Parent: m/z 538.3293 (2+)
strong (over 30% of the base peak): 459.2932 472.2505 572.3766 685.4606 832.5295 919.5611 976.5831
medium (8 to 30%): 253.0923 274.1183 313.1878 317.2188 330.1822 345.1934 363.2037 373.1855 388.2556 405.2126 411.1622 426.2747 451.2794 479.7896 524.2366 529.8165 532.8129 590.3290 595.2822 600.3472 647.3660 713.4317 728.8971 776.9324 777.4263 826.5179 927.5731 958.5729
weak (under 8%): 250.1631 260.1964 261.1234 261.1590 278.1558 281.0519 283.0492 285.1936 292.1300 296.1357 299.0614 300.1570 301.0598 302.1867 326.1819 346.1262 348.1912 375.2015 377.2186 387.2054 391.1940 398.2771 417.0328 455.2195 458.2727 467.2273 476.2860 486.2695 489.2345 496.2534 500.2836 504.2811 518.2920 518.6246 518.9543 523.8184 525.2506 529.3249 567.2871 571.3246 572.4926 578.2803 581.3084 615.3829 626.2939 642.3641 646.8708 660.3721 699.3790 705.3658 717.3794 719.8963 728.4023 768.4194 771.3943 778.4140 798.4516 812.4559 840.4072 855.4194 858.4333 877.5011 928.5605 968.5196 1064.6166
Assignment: VGSFLLAAGIK
Certainty: 0.99
PTMs: none; Theoretical neutral mass: 1074.6437 Da; Mass error: +0.3 ppm; Matched intensity: 57%; Cleavages seen: 9 of 10; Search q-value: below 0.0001
Peak identities:
260.1964  y_2
261.1590  int FL
274.1183  int GSF-18
292.1300  int GSF
313.1878  int LAAG
317.2188  y_3
330.1822  int SFL-18
348.1912  int SFL
363.2037  a_4
373.1855  b_4-18
388.2556  y_4
391.1940  b_4
405.2126  int GSFL
451.2794  y_9-18(2+)
459.2932  y_5
476.2860  a_5
479.7896  y_10-18(2+)
486.2695  b_5-18
504.2811  b_5
529.3249  prec-18(2+)
529.8165  prec-17(2+)
572.3766  y_6
685.4606  y_7
798.4516  b_9-18
832.5295  y_8
919.5611  y_9
958.5729  y_10-18
976.5831  y_10
Probably co-isolated: SHADLAPYIDHTLLKPEAR/4 at m/z 537.54, with b_3 296.1357, y_3 375.2015, b_4 411.1622, y_4 472.2505, b_6 595.2822, y_5 600.3472, y_6 713.4317, y_7 826.5179, y_9 1064.6166

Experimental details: Species of origin: Myxococcus xanthus. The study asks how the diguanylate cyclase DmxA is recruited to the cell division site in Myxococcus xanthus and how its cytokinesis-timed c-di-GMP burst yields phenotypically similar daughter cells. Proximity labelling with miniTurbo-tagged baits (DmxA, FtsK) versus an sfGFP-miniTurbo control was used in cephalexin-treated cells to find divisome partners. Recorded for this sample: material: cells; treatment: biotin 100 µM and cephalexin 35 µg/ml; time: 4 h; medium: 1% CTT liquid medium; extract: streptavidin enrichment of biotinylated proteins, on-bead tryptic digest. Proteolysis: trypsin. The fragmentation method was HCD, and the measurements were made on Orbitrap Exploris 480.